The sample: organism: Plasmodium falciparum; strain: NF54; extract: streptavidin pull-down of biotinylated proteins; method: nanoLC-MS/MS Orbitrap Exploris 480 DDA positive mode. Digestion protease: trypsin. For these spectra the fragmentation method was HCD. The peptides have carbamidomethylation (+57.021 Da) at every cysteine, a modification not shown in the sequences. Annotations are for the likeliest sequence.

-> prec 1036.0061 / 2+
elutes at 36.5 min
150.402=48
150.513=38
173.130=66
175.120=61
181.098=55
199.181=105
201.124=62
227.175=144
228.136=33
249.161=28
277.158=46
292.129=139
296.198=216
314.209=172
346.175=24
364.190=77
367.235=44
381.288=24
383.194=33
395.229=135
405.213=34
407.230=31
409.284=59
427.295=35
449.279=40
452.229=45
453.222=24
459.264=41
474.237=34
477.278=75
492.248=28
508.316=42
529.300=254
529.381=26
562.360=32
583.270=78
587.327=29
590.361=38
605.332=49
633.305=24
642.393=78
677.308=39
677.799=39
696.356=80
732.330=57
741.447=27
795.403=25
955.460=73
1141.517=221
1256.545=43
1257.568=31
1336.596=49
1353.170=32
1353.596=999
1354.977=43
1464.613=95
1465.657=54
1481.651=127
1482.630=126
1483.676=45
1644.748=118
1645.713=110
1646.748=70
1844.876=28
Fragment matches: 173.130: internal LS-CO | 175.120: y1 | 199.181: a2 | 201.124: internal LS | 227.175: b2 | 249.161: internal LY-CO | 277.158: internal LY | 292.129: internal YQ | 296.198: b3-H2O | 314.209: b3 | 346.175: internal SLY-H2O | 364.190: internal SLY | 405.213: internal LYQ | 409.284: b4-H2O | 427.295: b4 | 452.229: y3 | 492.248: internal SLYQ | 562.360: a5 | 583.270: y4 | 590.361: b5 | 677.308: y11 2+ | 696.356: y5 | 732.330: y12-H2O 2+ | 795.403: y6 | 955.460: y7 | 1141.517: y9 | 1256.545: y10 | 1353.596: y11 | 1464.613: y12-NH3 | 1481.651: y12
Candidate peptides: {"ILSLYQPDGECVLMNYR": "almost certain"}
Error: +3.0 ppm | Explained intensity: 63% | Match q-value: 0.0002 | Observed mass: 2069.998 Da | Order not fixed by the main ion series: G9-E10, N15-Y16